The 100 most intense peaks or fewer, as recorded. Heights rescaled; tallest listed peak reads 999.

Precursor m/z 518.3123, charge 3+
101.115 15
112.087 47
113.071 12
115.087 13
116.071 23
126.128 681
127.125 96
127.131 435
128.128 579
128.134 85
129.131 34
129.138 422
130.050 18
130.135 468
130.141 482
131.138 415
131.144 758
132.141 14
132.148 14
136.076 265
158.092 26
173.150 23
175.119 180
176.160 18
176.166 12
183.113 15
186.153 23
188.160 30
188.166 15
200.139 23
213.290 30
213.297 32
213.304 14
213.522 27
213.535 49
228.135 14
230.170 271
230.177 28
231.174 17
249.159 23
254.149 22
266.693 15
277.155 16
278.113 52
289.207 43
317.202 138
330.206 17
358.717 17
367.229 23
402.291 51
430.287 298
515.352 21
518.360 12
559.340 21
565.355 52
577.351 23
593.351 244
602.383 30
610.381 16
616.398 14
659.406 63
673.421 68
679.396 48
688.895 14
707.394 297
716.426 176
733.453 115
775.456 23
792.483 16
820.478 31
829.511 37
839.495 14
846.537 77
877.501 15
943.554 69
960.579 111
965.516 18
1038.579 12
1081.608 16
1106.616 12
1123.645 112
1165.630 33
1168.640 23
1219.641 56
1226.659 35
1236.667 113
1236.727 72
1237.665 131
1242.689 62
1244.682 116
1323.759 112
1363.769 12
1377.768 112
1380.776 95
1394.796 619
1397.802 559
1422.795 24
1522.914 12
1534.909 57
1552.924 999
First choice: [TMT6plex]-SLYNLGGSK[TMT6plex]R (0.99)
Modifications: a TMT 6/10/11-plex tag on the N-terminus and a TMT 6/10/11-plex tag on K9
Molecular formula: C63[13C]8H119N17[15N]2O19
Theoretical neutral mass: 1551.9139 Da
Mass error: +0.8 ppm
Matched intensity: 74%
Bond coverage: 8 of 9
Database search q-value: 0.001
Neutral mass: 1551.915 Da
Marked peaks:
| m/z | ion |
|---|---|
| 112.087 | Imm-R-NH3 |
| 126.128 | reporter ion |
| 127.125 | reporter ion |
| 127.131 | reporter ion |
| 128.128 | reporter ion |
| 128.134 | reporter ion |
| 129.131 | reporter ion |
| 129.138 | reporter ion |
| 130.135 | reporter ion |
| 130.141 | reporter ion |
| 131.138 | reporter ion |
| 131.144 | reporter ion |
| 132.141 | reporter ion 13C |
| 132.148 | reporter ion 13C |
| 136.076 | Imm-Y |
| 158.092 | y1-NH3 |
| 175.119 | y1 |
| 228.135 | internal LGG |
| 230.170 | whole tag |
| 231.174 | whole tag 13C |
| 266.693 | y2²⁺ |
| 289.207 | a1 |
| 317.202 | b1 |
| 330.206 | y4-NH3²⁺ |
| 358.717 | y5-NH3²⁺ |
| 367.229 | y5²⁺ |
| 402.291 | a2 |
| 430.287 | b2 |
| 515.352 | y2-NH3 |
| 559.340 | internal GGSK[TMT6plex] |
| 565.355 | a3 |
| 593.351 | b3 |
| 602.383 | y3-NH3 |
| 659.406 | y4-NH3 |
| 679.396 | a4 |
| 707.394 | b4 |
| 716.426 | y5-NH3 |
| 733.453 | y5 |
| 792.483 | a5 |
| 820.478 | b5 |
| 829.511 | y6-NH3 |
| 846.537 | y6 |
| 877.501 | b6 |
| 943.554 | y7-NH3 |
| 960.579 | y7 |
| 1106.616 | y8-NH3 |
| 1123.645 | y8 |
| 1236.727 | y9 |
| 1552.924 | p |

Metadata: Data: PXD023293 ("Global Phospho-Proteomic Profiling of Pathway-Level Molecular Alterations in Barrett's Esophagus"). Sample organism: Homo sapiens. Sample conditions: material: esophageal biopsy; multiplexed: Barrett's esophagus, paired adjacent normal and non-Barrett's control biopsies. The proteins had been digested by trypsin. Mass spectrometer: Q Exactive HF-X. Fragment peaks have been charge-reduced to 1+ wherever their charge could be determined.